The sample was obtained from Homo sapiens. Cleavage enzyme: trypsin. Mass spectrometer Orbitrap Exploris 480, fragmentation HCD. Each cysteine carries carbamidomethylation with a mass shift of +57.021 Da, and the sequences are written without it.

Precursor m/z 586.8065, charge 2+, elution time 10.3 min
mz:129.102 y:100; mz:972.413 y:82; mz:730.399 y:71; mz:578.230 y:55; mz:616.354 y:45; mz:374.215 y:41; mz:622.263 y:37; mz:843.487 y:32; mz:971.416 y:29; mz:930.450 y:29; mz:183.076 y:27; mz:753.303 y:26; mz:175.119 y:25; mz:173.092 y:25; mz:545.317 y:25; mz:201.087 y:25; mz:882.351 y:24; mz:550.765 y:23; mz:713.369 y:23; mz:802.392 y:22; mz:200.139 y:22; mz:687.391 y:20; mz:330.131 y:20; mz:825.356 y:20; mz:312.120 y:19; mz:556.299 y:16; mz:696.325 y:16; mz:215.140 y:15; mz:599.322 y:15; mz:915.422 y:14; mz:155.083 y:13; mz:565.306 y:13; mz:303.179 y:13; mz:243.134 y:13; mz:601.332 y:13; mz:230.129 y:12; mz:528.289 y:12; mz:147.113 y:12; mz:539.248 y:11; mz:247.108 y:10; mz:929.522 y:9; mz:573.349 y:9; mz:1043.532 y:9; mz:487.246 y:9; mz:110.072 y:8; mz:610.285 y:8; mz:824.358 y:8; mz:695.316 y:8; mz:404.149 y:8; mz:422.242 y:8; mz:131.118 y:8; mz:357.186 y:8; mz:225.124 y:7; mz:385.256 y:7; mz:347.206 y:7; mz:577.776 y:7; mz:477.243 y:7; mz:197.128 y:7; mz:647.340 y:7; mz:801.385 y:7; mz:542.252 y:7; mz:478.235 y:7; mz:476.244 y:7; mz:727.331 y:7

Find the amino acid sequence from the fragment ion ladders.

Charge 2+ and m/z 586.8065 put the neutral mass of the precursor at 1171.598 Da.

y series (read from the C-terminus; start 19.018, water plus a proton):
y1 175.119: +156.101 = R
y2 303.179: +128.060 = Q
y3 374.215: +71.036 = A
y4 545.317: +171.102 = K(+43.01)
y5 616.354: +71.037 = A
y6 730.399: +114.045 = N
y7 843.487: +113.088 = L/I
Remainder from the last y ion to MH+: 329.12 = an unassigned stretch

From a start of one proton (1.007), the b ions read from the N-terminal end:
b2 201.087: +200.080 = a gap that fits A + E (order open)
b3 330.131: +129.044 = E

Partial sequence: [gap 200.080]ELNAK(+43.01)AQR. Each L may be isoleucine.

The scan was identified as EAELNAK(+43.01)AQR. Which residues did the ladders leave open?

EA accounts for the 200.080 gap (calc. 200.080).
Peptide mass: 1171.595 Da (calculated).

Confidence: 90%
Peak assignments: {"175.119": "y1", "303.179": "y2", "374.215": "y3", "545.317": "y4", "616.354": "y5", "730.399": "y6", "843.487": "y7", "422.242": "y7++", "201.087": "b2", "330.131": "b3", "357.186": "y3-NH3", "528.289": "y4-NH3", "599.322": "y5-NH3", "713.369": "y6-NH3", "183.076": "b2-H2O", "312.120": "b3-H2O", "539.248": "b5-H2O", "610.285": "b6-H2O", "173.092": "a2"}